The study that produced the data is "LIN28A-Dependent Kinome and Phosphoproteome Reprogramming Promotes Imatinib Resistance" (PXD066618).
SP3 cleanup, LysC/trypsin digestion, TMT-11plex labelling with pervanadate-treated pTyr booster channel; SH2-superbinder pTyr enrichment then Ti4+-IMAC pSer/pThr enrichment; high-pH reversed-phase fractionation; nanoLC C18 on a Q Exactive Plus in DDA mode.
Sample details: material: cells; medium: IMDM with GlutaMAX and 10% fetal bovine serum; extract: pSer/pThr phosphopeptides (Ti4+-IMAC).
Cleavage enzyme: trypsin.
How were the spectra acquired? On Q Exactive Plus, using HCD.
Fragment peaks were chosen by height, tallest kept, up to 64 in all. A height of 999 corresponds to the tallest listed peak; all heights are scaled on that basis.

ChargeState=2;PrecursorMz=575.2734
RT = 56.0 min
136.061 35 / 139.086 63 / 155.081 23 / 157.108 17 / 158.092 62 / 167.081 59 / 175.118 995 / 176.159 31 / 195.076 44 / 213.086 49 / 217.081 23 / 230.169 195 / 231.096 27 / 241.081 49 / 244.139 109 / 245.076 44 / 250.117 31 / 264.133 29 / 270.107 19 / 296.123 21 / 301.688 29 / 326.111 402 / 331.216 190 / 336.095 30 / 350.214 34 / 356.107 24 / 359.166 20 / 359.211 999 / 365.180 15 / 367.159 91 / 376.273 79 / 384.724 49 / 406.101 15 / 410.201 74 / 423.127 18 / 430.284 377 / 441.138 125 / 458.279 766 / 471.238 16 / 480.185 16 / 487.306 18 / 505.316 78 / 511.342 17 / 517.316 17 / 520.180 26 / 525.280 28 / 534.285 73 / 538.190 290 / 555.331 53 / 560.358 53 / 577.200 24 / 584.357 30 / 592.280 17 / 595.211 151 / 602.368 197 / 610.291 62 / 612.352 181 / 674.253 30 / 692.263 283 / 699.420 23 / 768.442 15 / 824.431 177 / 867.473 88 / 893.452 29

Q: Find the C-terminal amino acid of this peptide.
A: That is arginine (R).

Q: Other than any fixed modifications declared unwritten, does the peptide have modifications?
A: Yes. What should be reported: a TMT 6/10/11-plex tag on the N-terminus and trioxidation on C7.

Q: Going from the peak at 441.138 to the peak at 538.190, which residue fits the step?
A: The separation is 97.052, consistent with proline (P) at residue mass 97.053.

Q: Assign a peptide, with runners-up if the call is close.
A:
1. [TMT6plex]-EVPGPDC[Trioxidation]R: 0.90

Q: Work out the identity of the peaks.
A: y1 (175.118), y2 (326.111), y3 (441.138), y4 (538.190), y5 (595.211), y6 (692.263), b1 (359.211), b2 (458.279), b3 (555.331), b4 (612.352), b6 (824.431), y1-H2O (157.108), y1-NH3 (158.092), y3-H2O (423.127), y4-H2O (520.180), y5-H2O (577.200), y6-H2O (674.253), a1 (331.216), a2 (430.284), a4 (584.357), int(PG) (155.081), int(PD) (213.086), int(GPD) (270.107), int(PGPD) (367.159), cleaved tag (230.169)

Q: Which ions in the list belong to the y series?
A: y1, y2, y3, y4, y5 and y6.